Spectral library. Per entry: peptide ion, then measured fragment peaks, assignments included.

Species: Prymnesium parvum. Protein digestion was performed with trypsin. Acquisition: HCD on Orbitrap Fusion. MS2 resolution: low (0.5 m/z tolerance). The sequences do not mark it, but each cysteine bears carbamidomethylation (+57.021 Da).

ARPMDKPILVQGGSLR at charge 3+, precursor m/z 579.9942
136.07 (rel. 0.29); 157.11 (rel. 0.06) (y1-H2O); 158.17 (rel. 0.05); 159.13 (rel. 0.15);
175.09 (rel. 0.14) (y1); 183.17 (rel. 0.32); 185.23 (rel. 0.13); 187.06 (rel. 0.05);
201.17 (rel. 0.07); 207.21 (rel. 0.08); 211.15 (rel. 0.52) (b2-NH3); 228.16 (rel. 0.36) (b2);
230.08 (rel. 0.08); 235.13 (rel. 0.06); 244.13 (rel. 0.07); 246.22 (rel. 0.06);
258.19 (rel. 0.07); 288.27 (rel. 0.05) (y2); 309.11 (rel. 0.05); 324.37 (rel. 0.08);
341.17 (rel. 0.07); 358.83 (rel. 0.07) (y7++); 398.63 (rel. 0.13) (b7++); 399.70 (rel. 0.06);
406.66 (rel. 0.05); 423.24 (rel. 0.05); 432.23 (rel. 0.14) (y4); 441.29 (rel. 0.35);
441.86 (rel. 0.08); 442.22 (rel. 0.05); 455.22 (rel. 0.12) (b8++); 456.19 (rel. 0.11);
471.26 (rel. 0.10) (y5-H2O); 472.23 (rel. 0.09); 489.27 (rel. 0.82) (y5); 490.90 (rel. 0.12);
497.81 (rel. 0.31); 504.81 (rel. 0.05); 511.64 (rel. 0.12); 520.34 (rel. 0.07) (y10++);
547.35 (rel. 0.09); 571.15 (rel. 0.40) (b5); 571.69 (rel. 0.05); 588.26 (rel. 0.07);
600.22 (rel. 0.12); 600.55 (rel. 0.07); 617.44 (rel. 1.00) (y6); 625.28 (rel. 0.09) (b11++);
644.41 (rel. 0.14); 645.33 (rel. 0.14) (b12-NH3++ or b12-H2O++); 682.48 (rel. 0.05); 699.44 (rel. 0.55) (b6);
716.44 (rel. 0.83) (y7); 755.98 (rel. 0.05) (y14++); 812.51 (rel. 0.12) (y8-NH3); 813.61 (rel. 0.05) (y8-NH3 iso1);
827.29 (rel. 0.06); 829.53 (rel. 0.49) (y8); 881.43 (rel. 0.09); 883.43 (rel. 0.09);
909.57 (rel. 0.10) (b8); 994.63 (rel. 0.05); 1022.57 (rel. 0.06) (b9); 1039.69 (rel. 0.12) (y10)
Estimated confidence: 0.99

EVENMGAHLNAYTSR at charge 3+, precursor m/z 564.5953
136.15 (rel. 0.16) (Imm-Y); 138.10 (rel. 0.08); 147.12 (rel. 0.11); 157.13 (rel. 0.09) (y1-H2O);
158.13 (rel. 0.08); 159.01 (rel. 0.08); 169.08 (rel. 0.09); 175.04 (rel. 0.11) (y1);
181.08 (rel. 0.09); 183.12 (rel. 1.00); 184.12 (rel. 0.24); 185.09 (rel. 0.12);
186.10 (rel. 0.35); 199.17 (rel. 0.10); 201.14 (rel. 0.91) (a2); 202.09 (rel. 0.19);
209.07 (rel. 0.09); 211.11 (rel. 0.28) (b2-H2O); 212.12 (rel. 0.08); 223.16 (rel. 0.10);
226.10 (rel. 0.16); 229.04 (rel. 0.09) (b2); 242.18 (rel. 0.08); 244.13 (rel. 0.23) (y2-H2O);
245.12 (rel. 0.09); 248.09 (rel. 0.10); 262.13 (rel. 0.08) (y2); 266.02 (rel. 0.10);
357.17 (rel. 0.11); 358.13 (rel. 0.09); 363.15 (rel. 0.16) (y3); 364.23 (rel. 0.09);
461.23 (rel. 0.09); 481.75 (rel. 0.17); 482.30 (rel. 0.12); 516.36 (rel. 0.11);
517.24 (rel. 0.09); 526.33 (rel. 0.14) (y4); 527.29 (rel. 0.08); 546.29 (rel. 0.09);
574.30 (rel. 0.11); 597.32 (rel. 0.09) (y5); 598.34 (rel. 0.14); 603.36 (rel. 0.10) (b5);
611.34 (rel. 0.09); 611.81 (rel. 0.14); 660.35 (rel. 0.08) (b6); 668.78 (rel. 0.15);
711.35 (rel. 0.30) (y6); 712.35 (rel. 0.30); 713.38 (rel. 0.09); 724.35 (rel. 0.13);
731.55 (rel. 0.10); 732.50 (rel. 0.08); 733.35 (rel. 0.21); 738.69 (rel. 0.09);
774.36 (rel. 0.17); 824.38 (rel. 0.16) (y7); 825.48 (rel. 0.17); 826.47 (rel. 0.15);
845.55 (rel. 0.13); 944.65 (rel. 0.12); 961.52 (rel. 0.11) (y8); 962.47 (rel. 0.14)
Estimated confidence: 0.99

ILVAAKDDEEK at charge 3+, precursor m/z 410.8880
115.16 (rel. 0.10); 120.09 (rel. 0.07); 129.10 (rel. 1.00) (y1-H2O); 129.49 (rel. 0.07);
130.08 (rel. 0.27); 136.14 (rel. 0.12); 143.14 (rel. 0.36); 146.15 (rel. 0.06);
147.12 (rel. 0.28) (y1); 155.15 (rel. 0.06); 157.15 (rel. 0.16); 158.17 (rel. 0.06);
159.09 (rel. 0.36); 160.20 (rel. 0.09); 167.09 (rel. 0.09); 171.13 (rel. 0.21);
173.15 (rel. 0.07); 175.17 (rel. 0.23); 183.07 (rel. 0.09); 185.15 (rel. 0.47);
186.13 (rel. 0.11); 187.12 (rel. 0.16); 195.03 (rel. 0.07); 197.17 (rel. 0.06);
199.19 (rel. 0.65) (a2); 200.10 (rel. 0.10); 213.16 (rel. 0.21); 216.23 (rel. 0.10);
217.27 (rel. 0.07); 227.19 (rel. 0.20) (b2); 231.09 (rel. 0.08); 244.13 (rel. 0.07);
253.17 (rel. 0.16); 256.13 (rel. 0.06); 258.10 (rel. 0.15); 276.12 (rel. 0.15) (y2);
321.92 (rel. 0.09); 324.11 (rel. 0.07); 354.23 (rel. 0.13); 359.15 (rel. 0.08);
360.07 (rel. 0.08); 368.11 (rel. 0.07); 387.27 (rel. 0.11); 405.25 (rel. 0.07) (y3);
417.68 (rel. 0.13) (y7++); 430.28 (rel. 0.06); 453.09 (rel. 0.09) (y8++); 485.24 (rel. 0.06);
501.23 (rel. 0.11); 502.81 (rel. 0.07) (y9++); 503.28 (rel. 0.07); 520.25 (rel. 0.08) (y4);
529.23 (rel. 0.06); 559.26 (rel. 0.09) (y10++); 564.20 (rel. 0.21); 576.18 (rel. 0.08);
634.23 (rel. 0.11); 635.32 (rel. 0.33) (y5); 707.41 (rel. 0.06); 763.25 (rel. 0.14) (y6);
763.64 (rel. 0.07); 834.17 (rel. 0.10); 834.56 (rel. 0.14); 905.45 (rel. 0.34) (y8)
Estimated confidence: 0.99